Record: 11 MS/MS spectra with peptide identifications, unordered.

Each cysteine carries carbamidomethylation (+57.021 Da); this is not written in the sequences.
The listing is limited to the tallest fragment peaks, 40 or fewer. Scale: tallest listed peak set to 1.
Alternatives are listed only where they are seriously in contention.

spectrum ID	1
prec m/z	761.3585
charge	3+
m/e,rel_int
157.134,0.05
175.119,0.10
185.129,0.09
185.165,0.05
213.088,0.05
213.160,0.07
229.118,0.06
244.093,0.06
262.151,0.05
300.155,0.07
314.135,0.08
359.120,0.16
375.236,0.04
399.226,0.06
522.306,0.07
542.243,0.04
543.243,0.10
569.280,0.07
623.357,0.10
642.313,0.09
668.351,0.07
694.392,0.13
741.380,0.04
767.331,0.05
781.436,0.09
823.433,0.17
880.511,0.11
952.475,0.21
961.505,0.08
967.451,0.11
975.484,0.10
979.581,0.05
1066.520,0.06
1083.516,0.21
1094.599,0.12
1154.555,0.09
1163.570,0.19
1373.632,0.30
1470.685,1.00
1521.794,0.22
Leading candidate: DQDIAVVGGGDTAMEEATFLSR (prob. 99%)
Precursor mass error: +0.2 ppm
Species: Streptomyces rimosus
Explained peaks: y(1) (175.12) | y(2) (262.15) | y(3) (375.24) | y(4) (522.31) | y(5) (623.36) | y(6) (694.39) | y(7) (823.43) | y(8) (952.48) | y(9) (1083.52) | y(10) (1154.56) | b(2) (244.09) | b(3) (359.12) | b(5) (543.24) | b(6) (642.31) | b(7) (741.38) | int. DIA (300.16) | int. DIAV (399.23)

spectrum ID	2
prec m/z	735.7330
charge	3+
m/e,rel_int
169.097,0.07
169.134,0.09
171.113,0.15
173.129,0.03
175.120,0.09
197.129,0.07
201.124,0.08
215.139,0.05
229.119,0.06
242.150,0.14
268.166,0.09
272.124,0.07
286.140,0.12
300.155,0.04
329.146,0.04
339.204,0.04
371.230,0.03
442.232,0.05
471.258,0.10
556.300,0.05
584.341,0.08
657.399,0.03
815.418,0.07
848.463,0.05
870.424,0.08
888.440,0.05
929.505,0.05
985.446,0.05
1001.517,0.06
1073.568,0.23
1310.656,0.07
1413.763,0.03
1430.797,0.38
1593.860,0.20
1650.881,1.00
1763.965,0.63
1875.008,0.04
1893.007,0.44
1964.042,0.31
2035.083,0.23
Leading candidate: GIAAEIGYPVMVRPSYVLGGR (prob. 90%)
Precursor mass error: -0.2 ppm
Species: Streptomyces rimosus
Explained peaks: y(1) (175.12) | y(8) (848.46) | y(13) (1430.80) | y(14) (1593.86) | y(15) (1650.88) | y(16) (1763.97) | y(17) (1893.01) | y(18) (1964.04) | y(19) (2035.08) | b(2) (171.11) | b(3) (242.15) | b(5) (442.23) | y(13)-NH3 (1413.76) | y(17)-H2O (1875.01) | int. PV-CO (169.13) | int. PV (197.13) | int. AAE (272.12) | int. EIG (300.16)

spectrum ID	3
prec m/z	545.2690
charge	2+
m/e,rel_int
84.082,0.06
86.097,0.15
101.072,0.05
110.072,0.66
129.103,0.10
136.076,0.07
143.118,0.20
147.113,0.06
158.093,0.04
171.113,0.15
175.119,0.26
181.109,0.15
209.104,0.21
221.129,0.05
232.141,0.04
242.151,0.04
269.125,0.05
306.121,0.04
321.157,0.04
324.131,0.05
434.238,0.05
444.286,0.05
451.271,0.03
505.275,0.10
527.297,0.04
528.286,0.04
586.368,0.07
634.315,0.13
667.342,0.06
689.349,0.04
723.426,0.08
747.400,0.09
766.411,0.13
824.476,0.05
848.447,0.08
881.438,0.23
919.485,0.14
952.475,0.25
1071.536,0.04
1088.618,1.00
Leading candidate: HADVSEIYR (prob. 99%)
Precursor mass error: -1.5 ppm
Explained peaks: y(1) (175.12) | y(3) (451.27) | y(5) (667.34) | y(6) (766.41) | y(7) (881.44) | y(8) (952.48) | b(2) (209.10) | b(3) (324.13) | y(1)-NH3 (158.09) | y(2)-NH3 (321.16) | y(3)-NH3 (434.24) | b(3)-H2O (306.12) | a(2) (181.11) | L/I immonium (86.10) | H immonium (110.07) | Y immonium (136.08)

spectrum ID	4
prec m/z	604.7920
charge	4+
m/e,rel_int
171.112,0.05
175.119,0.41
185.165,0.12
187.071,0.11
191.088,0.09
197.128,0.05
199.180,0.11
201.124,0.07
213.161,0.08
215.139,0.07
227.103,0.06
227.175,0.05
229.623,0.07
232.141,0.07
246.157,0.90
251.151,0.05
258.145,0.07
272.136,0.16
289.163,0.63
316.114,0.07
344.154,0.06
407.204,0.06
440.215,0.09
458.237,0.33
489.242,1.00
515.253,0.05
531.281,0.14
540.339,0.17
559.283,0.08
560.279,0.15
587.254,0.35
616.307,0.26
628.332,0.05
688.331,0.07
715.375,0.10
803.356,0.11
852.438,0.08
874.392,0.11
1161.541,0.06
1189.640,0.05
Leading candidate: GVTEAEVADAAQLSSLADETPEGR (prob. 90%)
Precursor mass error: -0.5 ppm
Species: Streptomyces rimosus
Explained peaks: y(1) (175.12) | y(2) (232.14) | y(4) (458.24) | y(4)^2+ (229.62) | y(5) (559.28) | y(6) (688.33) | y(7) (803.36) | y(8) (874.39) | y(11) (1161.54) | b(3) (258.15) | y(3)-NH3 (344.15) | b(5)-H2O (440.22) | int. ADE (316.11)

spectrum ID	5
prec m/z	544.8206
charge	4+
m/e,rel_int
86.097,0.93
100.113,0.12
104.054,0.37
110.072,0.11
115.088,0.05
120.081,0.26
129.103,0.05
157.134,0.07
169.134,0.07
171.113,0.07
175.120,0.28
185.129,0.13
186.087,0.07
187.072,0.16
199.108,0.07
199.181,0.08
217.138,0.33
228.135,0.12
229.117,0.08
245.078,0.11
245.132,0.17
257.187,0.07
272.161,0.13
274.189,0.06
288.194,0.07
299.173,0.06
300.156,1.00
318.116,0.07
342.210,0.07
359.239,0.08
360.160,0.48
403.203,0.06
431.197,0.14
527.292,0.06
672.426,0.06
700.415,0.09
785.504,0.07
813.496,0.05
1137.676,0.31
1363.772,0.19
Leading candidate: FTVRPVLPEPLRPLSDLAR (prob. 90%)
Precursor mass error: +0.2 ppm
Species: Streptomyces rimosus
Explained peaks: y(1) (175.12) | y(3) (359.24) | y(10) (1137.68) | y(12) (1363.77) | b(6) (700.42) | b(7) (813.50) | y(3)-NH3 (342.21) | a(7) (785.50) | int. DLA (300.16) | L/I immonium (86.10) | F immonium (120.08)

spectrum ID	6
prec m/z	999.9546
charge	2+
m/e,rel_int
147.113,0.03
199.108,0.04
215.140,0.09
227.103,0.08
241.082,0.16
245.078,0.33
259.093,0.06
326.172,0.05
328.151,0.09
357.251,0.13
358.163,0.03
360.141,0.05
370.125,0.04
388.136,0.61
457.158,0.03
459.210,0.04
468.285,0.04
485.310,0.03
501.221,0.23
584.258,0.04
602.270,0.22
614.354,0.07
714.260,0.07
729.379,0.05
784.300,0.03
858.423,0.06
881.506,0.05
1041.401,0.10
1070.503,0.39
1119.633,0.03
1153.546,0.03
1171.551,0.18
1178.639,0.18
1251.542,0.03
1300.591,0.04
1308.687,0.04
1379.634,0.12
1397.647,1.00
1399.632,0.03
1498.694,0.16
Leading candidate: [Acetyl]-TDELTPETPDEDEQPIK (prob. 99%)
Precursor mass error: -0.3 ppm
Species: Streptomyces rimosus
Explained peaks: y(1) (147.11) | y(3) (357.25) | y(4) (485.31) | y(5) (614.35) | y(6) (729.38) | y(7) (858.42) | y(9) (1070.50) | y(10) (1171.55) | y(11) (1300.59) | y(12) (1397.65) | y(13) (1498.69) | b(2) (259.09) | b(3) (388.14) | b(4) (501.22) | b(5) (602.27) | y(4)-NH3 (468.29) | y(10)-H2O (1153.55) | y(12)-H2O (1379.63) | b(2)-H2O (241.08) | b(3)-H2O (370.13) | b(5)-H2O (584.26) | a(3) (360.14) | int. TP (199.11) | int. LT (215.14) | int. PE (227.10) | int. DE (245.08) | int. TPE (328.15) | int. DEL (358.16) | int. PDED (457.16) | int. DELT (459.21) | int. PDEDEQ (714.26)

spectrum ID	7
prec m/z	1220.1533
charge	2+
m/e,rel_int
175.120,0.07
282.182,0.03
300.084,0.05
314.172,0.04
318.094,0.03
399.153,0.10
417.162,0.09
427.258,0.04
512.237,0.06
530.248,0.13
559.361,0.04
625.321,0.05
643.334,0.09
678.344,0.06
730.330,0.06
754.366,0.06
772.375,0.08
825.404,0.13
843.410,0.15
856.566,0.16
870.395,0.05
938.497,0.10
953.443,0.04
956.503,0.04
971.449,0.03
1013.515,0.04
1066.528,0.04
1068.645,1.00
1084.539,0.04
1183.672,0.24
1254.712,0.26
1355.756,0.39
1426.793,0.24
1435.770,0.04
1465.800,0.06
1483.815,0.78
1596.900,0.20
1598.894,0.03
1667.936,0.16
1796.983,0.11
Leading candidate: DDSVLLEALGATADPDLALTALVR (prob. 99%)
Precursor mass error: +0.7 ppm
Species: Streptomyces rimosus
Explained peaks: y(1) (175.12) | y(5) (559.36) | y(8) (856.57) | y(10) (1068.65) | y(11) (1183.67) | y(12) (1254.71) | y(13) (1355.76) | y(14) (1426.79) | y(15) (1483.82) | y(16) (1596.90) | y(17) (1667.94) | y(18) (1796.98) | b(3) (318.09) | b(4) (417.16) | b(5) (530.25) | b(6) (643.33) | b(7) (772.38) | b(8) (843.41) | b(9) (956.50) | b(10) (1013.52) | y(15)-H2O (1465.80) | b(3)-H2O (300.08) | b(4)-H2O (399.15) | b(5)-H2O (512.24) | b(6)-H2O (625.32) | b(7)-H2O (754.37) | b(8)-H2O (825.40) | int. LEA (314.17) | int. LLEA (427.26)

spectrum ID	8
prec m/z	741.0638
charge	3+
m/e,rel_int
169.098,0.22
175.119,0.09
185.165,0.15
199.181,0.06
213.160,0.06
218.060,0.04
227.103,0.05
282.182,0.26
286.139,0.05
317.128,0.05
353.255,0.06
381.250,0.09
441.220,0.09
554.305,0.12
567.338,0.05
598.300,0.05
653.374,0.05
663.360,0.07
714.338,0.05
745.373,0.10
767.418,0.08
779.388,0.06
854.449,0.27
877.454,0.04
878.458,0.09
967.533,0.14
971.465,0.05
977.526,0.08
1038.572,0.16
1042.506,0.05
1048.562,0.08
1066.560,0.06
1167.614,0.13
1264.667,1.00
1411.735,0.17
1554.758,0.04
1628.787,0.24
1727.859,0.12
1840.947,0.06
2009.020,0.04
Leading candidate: VLPALVGCFPEALSNVLHER (prob. 99%)
Precursor mass error: -1.3 ppm
Species: Streptomyces rimosus
Explained peaks: y(1) (175.12) | y(3) (441.22) | y(4) (554.31) | y(5) (653.37) | y(6) (767.42) | y(7) (854.45) | y(8) (967.53) | y(9) (1038.57) | y(10) (1167.61) | y(11) (1264.67) | y(12) (1411.74) | y(14) (1628.79) | y(15) (1727.86) | y(16) (1840.95) | y(18) (2009.02) | b(2) (213.16) | b(4) (381.25) | a(2) (185.17) | a(4) (353.26) | int. PA (169.10) | int. GC (218.06) | int. PE (227.10) | int. LPA (282.18) | int. VGC (317.13) | int. PALVGC (598.30)

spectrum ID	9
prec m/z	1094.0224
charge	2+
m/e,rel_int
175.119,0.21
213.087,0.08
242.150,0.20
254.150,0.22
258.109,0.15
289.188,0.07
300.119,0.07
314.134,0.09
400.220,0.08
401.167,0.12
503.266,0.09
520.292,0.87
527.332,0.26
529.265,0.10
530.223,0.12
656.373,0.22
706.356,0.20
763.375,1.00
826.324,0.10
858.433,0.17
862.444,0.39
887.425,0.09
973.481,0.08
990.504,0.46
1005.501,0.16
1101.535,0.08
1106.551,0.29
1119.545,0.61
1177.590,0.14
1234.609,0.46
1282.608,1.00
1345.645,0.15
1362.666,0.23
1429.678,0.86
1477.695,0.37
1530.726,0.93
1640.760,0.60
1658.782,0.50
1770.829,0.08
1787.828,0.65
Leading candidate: GTLQEQTFYEQVGGEPTFR (prob. 99%)
Precursor mass error: +1.0 ppm
Species: Streptomyces rimosus
Explained peaks: y(1) (175.12) | y(4) (520.29) | y(6) (706.36) | y(7) (763.38) | y(8) (862.44) | y(9) (990.50) | y(10) (1119.55) | y(11) (1282.61) | y(12) (1429.68) | y(13) (1530.73) | y(14) (1658.78) | y(15) (1787.83) | b(4) (400.22) | b(5) (529.27) | y(4)-NH3 (503.27) | y(9)-NH3 (973.48) | y(10)-H2O (1101.54) | y(14)-H2O (1640.76) | b(3)-H2O (254.15) | b(8)-H2O (887.43) | int. LQ (242.15) | int. QE (258.11)

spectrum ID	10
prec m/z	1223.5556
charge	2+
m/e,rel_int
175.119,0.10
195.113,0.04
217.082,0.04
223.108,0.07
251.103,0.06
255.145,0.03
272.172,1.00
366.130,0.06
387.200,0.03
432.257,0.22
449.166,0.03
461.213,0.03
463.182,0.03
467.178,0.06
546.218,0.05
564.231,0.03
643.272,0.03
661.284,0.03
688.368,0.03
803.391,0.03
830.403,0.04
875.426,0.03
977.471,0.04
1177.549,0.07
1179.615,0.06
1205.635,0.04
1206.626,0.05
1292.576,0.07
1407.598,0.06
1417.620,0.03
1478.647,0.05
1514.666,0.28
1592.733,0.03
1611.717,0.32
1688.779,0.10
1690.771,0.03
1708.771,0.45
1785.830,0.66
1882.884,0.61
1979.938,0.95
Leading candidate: SYDTPPPPLADDAEFSQIDDPR (prob. 99%)
Precursor mass error: -0.2 ppm
Species: Streptomyces rimosus
Explained peaks: y(1) (175.12) | y(2) (272.17) | y(3) (387.20) | y(7) (830.40) | y(8) (977.47) | y(10) (1177.55) | y(11) (1292.58) | y(12) (1407.60) | y(13) (1478.65) | y(15) (1688.78) | y(16) (1785.83) | y(17) (1882.88) | y(18) (1979.94) | b(2) (251.10) | b(3) (366.13) | b(4) (467.18) | b(5) (564.23) | b(6) (661.28) | y(2)-NH3 (255.15) | b(4)-H2O (449.17) | b(5)-H2O (546.22) | b(6)-H2O (643.27) | a(2) (223.11) | int. PP (195.11) | int. DT (217.08) | int. DAEF (463.18)

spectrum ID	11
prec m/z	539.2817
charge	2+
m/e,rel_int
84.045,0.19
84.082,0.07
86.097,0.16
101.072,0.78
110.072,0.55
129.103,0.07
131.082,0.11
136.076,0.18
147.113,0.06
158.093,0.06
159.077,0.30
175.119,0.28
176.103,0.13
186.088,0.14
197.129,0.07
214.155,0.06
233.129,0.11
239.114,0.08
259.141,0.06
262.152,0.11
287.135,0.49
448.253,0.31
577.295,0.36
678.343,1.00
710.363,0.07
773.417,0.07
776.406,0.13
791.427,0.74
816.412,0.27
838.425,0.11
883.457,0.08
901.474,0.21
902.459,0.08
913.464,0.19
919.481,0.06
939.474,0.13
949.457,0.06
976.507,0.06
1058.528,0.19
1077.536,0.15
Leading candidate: TGQLTESVSR (prob. 99%)
Precursor mass error: +2.5 ppm
Species: Streptomyces rimosus
Explained peaks: y(1) (175.12) | y(2) (262.15) | y(4) (448.25) | y(5) (577.30) | y(6) (678.34) | y(7) (791.43) | y(8) (919.48) | y(9) (976.51) | b(2) (159.08) | b(3) (287.14) | b(8) (816.41) | y(1)-NH3 (158.09) | y(7)-H2O (773.42) | y(8)-H2O (901.47) | y(8)-NH3 (902.46) | a(2) (131.08) | a(3) (259.14) | int. GQ (186.09) | E-H2O immonium (84.05) | L/I immonium (86.10) | Q immonium (101.07)

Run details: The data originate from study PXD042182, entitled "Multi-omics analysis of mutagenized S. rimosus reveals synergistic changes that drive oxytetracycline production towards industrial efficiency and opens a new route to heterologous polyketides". The sample derives from Streptomyces rimosus subsp. rimosus. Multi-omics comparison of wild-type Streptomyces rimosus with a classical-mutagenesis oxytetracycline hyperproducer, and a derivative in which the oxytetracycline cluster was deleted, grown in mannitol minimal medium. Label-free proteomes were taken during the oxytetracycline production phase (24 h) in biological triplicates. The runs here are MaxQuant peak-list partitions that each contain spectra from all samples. Peptides were produced with trypsin as the protease. Instrument used: Q Exactive HF. Where isotope peaks gave a fragment's charge, it was converted to its singly charged m/z.